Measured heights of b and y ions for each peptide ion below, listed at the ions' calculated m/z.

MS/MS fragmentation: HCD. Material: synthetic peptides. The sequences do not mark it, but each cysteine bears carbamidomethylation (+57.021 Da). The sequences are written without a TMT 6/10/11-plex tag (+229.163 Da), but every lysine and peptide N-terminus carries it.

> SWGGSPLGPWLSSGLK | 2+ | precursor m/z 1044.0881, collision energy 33
317.20	53	b1
376.28	82	y1
489.36	16	y2
503.28	35	b2
546.38	38	y3
558.83	3	y8++
560.30	23	b3
587.35	2	y9++
617.32	27	b4
633.41	39	y4
692.41	16	y11++
704.36	100	b5
720.45	64	y5
735.93	3	y12++
801.41	3	b6
833.53	23	y6
885.99	5	y15++
914.49	43	b7
971.51	37	b8
1019.61	5	y7
1068.57	1	b9
1116.66	29	y8
1173.68	34	y9
1254.65	9	b10
1286.77	3	y10
1367.73	10	b11
1383.82	30	y11
1454.76	4	b12
1470.85	4	y12
1527.87	4	y13
1541.80	2	b13
1584.89	6	y14
1598.82	2	b14
1711.90	2	b15
1770.97	2	y15

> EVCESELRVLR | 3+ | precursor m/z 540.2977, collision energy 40
175.12	100	y1
272.19	4	y4++
288.20	16	y2
328.73	89	y5++
359.21	66	b1
387.27	33	y3
393.25	3	y6++
436.77	38	y7++
458.28	84	b2
581.31	10	y9++
616.81	24	b8++
618.31	45	b3
630.84	24	y10++
656.46	4	y5
666.34	7	b9++
722.89	11	b10++
747.35	37	b4
785.50	2	y6
834.39	20	b5
872.53	3	y7
963.43	22	b6
1001.57	3	y8
1076.51	5	b7
1161.60	3	y9
1260.67	4	y10

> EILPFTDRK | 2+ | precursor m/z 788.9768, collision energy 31
359.21	42	b1
376.28	54	y1
472.30	60	b2
496.79	9	y6++
532.38	90	y2
585.38	96	b3
601.34	13	b8++
609.87	40	y8++
992.57	100	y6
1045.58	66	b7
1105.66	48	y7
1201.68	29	b8
1218.74	39	y8

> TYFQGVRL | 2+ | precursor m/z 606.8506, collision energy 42
132.10	7	y1
288.20	18	y2
331.22	71	b1
387.27	6	y3
444.29	17	y4
494.28	100	b2
572.35	11	y5
641.35	66	b3
719.42	15	y6
769.41	49	b4
826.43	65	b5
882.48	18	y7
925.50	15	b6

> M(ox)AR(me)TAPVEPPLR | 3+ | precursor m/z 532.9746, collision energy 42
175.12	77	y1
241.66	6	y4++
288.20	2	y2
309.68	3	b3++
360.21	1	b4++
377.21	3	b1
385.26	12	y3
395.73	6	b5++
404.24	7	y7++
444.25	2	b6++
482.31	100	y4
493.79	6	b7++
558.31	15	b8++
575.34	4	y10++
606.83	3	b9++
610.86	32	y11++
611.35	58	y5
710.42	11	y6
807.47	18	y7
878.51	7	y8
979.56	5	y9

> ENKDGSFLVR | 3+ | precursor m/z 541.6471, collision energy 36
175.12	90	y1
274.19	5	y2
359.21	14	b1
387.27	2	y3
415.76	6	b3++
473.27	62	b4++
501.78	10	b5++
534.34	3	y4
545.30	46	b6++
575.84	6	y8++
618.83	100	b7++
621.37	3	y5
632.86	21	y9++
675.38	75	b8++
678.39	65	y6
724.91	41	b9++
793.42	8	y7
1089.59	2	b6
1236.66	5	b7
1264.72	2	y9

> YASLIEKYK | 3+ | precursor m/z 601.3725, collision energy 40
376.28	93	y1
393.23	100	b1
448.80	52	y3++
464.27	64	b2
513.32	30	y4++
539.34	98	y2
551.30	98	b3
569.87	31	y5++
626.41	21	y6++
632.39	35	b7++
664.39	100	b4
669.92	46	y7++
705.44	73	y8++
713.92	17	b8++
777.47	65	b5
896.60	24	y3
906.51	59	b6
1025.64	45	y4
1138.72	27	y5
1338.84	8	y7
1409.88	4	y8

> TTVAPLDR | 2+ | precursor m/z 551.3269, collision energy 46
175.12	100	y1
290.15	6	y2
331.22	14	b1
403.23	1	y3
432.27	33	b2
500.28	16	y4
531.33	40	b3
571.32	8	y5
602.37	42	b4
670.39	4	y6
699.42	1	b5
771.44	5	y7

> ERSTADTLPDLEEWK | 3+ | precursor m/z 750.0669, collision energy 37
258.16	2	b2++
281.68	1	y2++
301.68	1	b3++
352.20	1	b4++
359.21	2	b1
376.28	60	y1
387.72	2	b5++
445.23	100	b6++
495.76	48	b7++
515.31	2	b2
552.30	42	b8++
562.36	63	y2
573.31	10	y7++
600.82	5	b9++
629.85	1	y8++
658.34	83	b10++
691.40	47	y3
714.88	12	b11++
774.43	2	b5
779.40	16	b12++
820.44	41	y4
843.92	9	b13++
889.46	32	b6
933.52	31	y5
936.96	2	b14++
945.49	3	y14++
990.51	27	b7
1048.55	21	y6
1103.59	31	b8
1145.60	55	y7
1258.69	2	y8
1315.67	11	b10
1359.74	7	y9
1428.75	1	b11
1557.80	2	b12
1686.84	1	b13